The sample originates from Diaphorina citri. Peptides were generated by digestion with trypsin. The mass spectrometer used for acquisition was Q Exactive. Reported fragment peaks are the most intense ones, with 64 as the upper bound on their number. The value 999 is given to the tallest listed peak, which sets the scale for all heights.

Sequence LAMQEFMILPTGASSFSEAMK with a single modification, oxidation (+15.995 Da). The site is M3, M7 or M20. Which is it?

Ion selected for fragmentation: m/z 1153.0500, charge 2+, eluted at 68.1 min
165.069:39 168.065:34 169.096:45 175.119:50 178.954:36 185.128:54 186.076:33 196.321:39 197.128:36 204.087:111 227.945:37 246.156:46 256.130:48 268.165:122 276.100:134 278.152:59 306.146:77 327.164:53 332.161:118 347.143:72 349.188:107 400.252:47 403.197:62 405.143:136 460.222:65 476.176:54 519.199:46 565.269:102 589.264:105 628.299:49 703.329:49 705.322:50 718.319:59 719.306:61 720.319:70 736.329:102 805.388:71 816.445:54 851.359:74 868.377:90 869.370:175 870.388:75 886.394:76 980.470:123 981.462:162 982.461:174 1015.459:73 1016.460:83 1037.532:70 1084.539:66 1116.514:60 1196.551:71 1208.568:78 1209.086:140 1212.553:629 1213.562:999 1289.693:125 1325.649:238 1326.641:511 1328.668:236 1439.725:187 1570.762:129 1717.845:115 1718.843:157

The modification is placed on M3, which gives LAM[Oxidation]QEFMILPTGASSFSEAMK. Fits M3, not M7: b5 at 589.264 and b6 at 736.329. Modification at M3 explains b8 at 980.470, y12 at 1212.553 and y13 at 1325.649; modification at M20 does not.

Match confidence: 0.99
Fragment assignments:
b2: 185.128
internal PTG: 256.130
b3-CH4SO: 268.165
y2: 278.152
internal PTGA: 327.164
b3: 332.161
y3: 349.188
internal M[Oxidation]QE: 405.143
b4: 460.222
y5: 565.269
b5: 589.264
b6-H2O: 718.319
b6-NH3: 719.306
b6: 736.329
y8-H2O: 868.377
y8-NH3: 869.370
y8: 886.394
b8: 980.470
y12: 1212.553
y13: 1325.649